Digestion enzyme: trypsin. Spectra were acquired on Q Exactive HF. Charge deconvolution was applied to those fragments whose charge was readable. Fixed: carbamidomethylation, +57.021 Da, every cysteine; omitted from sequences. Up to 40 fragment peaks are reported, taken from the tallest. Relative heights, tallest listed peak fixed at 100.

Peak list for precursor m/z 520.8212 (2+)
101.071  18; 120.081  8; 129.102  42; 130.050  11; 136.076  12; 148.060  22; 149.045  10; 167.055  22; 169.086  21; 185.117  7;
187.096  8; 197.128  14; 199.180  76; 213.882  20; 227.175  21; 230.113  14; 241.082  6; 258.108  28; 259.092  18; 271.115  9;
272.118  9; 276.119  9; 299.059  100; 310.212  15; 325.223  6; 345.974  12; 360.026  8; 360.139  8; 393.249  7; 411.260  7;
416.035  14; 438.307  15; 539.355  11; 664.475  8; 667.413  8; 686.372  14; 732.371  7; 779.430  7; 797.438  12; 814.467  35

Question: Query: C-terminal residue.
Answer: Glutamate, E.

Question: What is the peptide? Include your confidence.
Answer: IIKPVLTQE [0.99]

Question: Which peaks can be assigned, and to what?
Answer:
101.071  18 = immonium Q; 120.081  8 = ?; 129.102  42 = ?; 130.050  11 = y(1)-H2O+; 136.076  12 = ?; 148.060  22 = y(1)+; 149.045  10 = ?; 167.055  22 = ?; 169.086  21 = ?; 185.117  7 = ?;
187.096  8 = ?; 197.128  14 = ?; 199.180  76 = a(2)+; 213.882  20 = ?; 227.175  21 = b(2)+; 230.113  14 = ?; 241.082  6 = ?; 258.108  28 = y(2)-H2O+; 259.092  18 = y(2)-NH3+; 271.115  9 = ?;
272.118  9 = ?; 276.119  9 = y(2)+; 299.059  100 = ?; 310.212  15 = int PVL; 325.223  6 = int KPV; 345.974  12 = ?; 360.026  8 = ?; 360.139  8 = y(3)-NH3+; 393.249  7 = ?; 411.260  7 = int PVLT;
416.035  14 = ?; 438.307  15 = int IKPV; 539.355  11 = ?; 664.475  8 = b(6)+; 667.413  8 = ?; 686.372  14 = y(6)+; 732.371  7 = ?; 779.430  7 = ?; 797.438  12 = y(7)-NH3+; 814.467  35 = y(7)+

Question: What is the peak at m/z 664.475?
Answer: That peak, m/z 664.475, is b(6)+: the first 6 residues (IIKPVL), charge 1+.

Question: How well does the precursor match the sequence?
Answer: We calculate m/z 520.8211, so the error is +0.1 ppm.